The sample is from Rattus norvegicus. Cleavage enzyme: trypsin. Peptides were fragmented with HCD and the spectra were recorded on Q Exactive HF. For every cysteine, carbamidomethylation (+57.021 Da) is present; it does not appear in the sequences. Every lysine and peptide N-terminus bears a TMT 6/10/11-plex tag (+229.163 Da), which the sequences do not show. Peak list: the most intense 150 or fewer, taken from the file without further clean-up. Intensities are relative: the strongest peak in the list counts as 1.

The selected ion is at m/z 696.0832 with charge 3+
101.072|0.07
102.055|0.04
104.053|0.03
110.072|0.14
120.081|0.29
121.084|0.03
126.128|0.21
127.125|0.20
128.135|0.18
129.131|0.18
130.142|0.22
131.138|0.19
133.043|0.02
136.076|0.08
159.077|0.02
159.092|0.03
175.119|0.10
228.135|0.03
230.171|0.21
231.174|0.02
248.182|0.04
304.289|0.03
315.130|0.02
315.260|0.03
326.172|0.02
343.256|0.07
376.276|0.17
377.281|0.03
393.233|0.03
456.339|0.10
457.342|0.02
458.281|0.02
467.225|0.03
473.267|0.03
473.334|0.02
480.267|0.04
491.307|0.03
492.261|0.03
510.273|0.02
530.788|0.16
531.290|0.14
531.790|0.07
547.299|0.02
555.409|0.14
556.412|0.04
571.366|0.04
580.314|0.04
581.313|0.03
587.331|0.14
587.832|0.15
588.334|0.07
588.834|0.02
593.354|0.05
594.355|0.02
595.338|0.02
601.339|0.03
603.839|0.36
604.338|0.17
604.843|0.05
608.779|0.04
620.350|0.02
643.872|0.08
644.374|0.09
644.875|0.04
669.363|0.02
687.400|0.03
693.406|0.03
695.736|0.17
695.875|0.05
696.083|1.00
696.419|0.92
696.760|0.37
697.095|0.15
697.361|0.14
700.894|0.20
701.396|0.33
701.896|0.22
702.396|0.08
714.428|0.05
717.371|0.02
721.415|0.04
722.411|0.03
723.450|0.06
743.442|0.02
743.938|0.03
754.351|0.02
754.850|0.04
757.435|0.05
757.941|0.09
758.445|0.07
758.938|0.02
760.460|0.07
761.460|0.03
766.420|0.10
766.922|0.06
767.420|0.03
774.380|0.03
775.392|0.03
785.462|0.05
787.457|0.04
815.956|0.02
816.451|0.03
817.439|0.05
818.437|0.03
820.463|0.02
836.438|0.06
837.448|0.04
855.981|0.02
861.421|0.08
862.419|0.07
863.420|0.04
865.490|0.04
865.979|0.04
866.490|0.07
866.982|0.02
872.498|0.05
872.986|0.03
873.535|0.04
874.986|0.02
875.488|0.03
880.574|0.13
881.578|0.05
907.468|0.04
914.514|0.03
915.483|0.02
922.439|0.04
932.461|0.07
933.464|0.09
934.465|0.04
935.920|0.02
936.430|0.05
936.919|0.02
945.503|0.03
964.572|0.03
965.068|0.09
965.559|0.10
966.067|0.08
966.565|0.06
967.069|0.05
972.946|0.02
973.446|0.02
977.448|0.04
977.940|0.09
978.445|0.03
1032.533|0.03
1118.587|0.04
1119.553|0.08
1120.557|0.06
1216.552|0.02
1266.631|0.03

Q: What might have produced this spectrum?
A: LLVPLDLGPYREDK, probability 99%

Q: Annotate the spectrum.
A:
696.083  p 3+
696.419  p 3+ isotope
696.760  p 3+ 2nd isotope
603.839  y8 2+
130.142  reporter
230.171  intact tag
126.128  reporter
127.125  reporter
131.138  reporter
128.135  reporter
129.131  reporter
604.338  y8 2+ isotope
376.276  y1
697.095  p 3+ 3rd isotope
555.409  b3
880.574  b6
766.420  y11 2+
456.339  b2
136.076  immonium Y
343.256  b1
766.922  y11 2+ isotope
872.498  y13 2+
881.578  b6 isotope
604.843  y8 2+ 2nd isotope
102.055  immonium E
556.412  b3 isotope
315.260  a1
491.307  y2
377.281  y1 isotope
816.451  y12 2+ isotope
767.420  y11 2+ 2nd isotope
326.172  internal PLD
815.956  y12 2+
510.273  y6-NH3 2+
620.350  y3
457.342  b2 isotope
547.299  y7 2+
231.174  intact tag isotope
855.981  b13 2+
Further peaks fit a co-eluting peptide: QDKDDIINIFSVASGHLYER [z=4] - y1 175.119, y3 467.225, y4 580.314, y5 717.371, y7 861.421, y8 932.461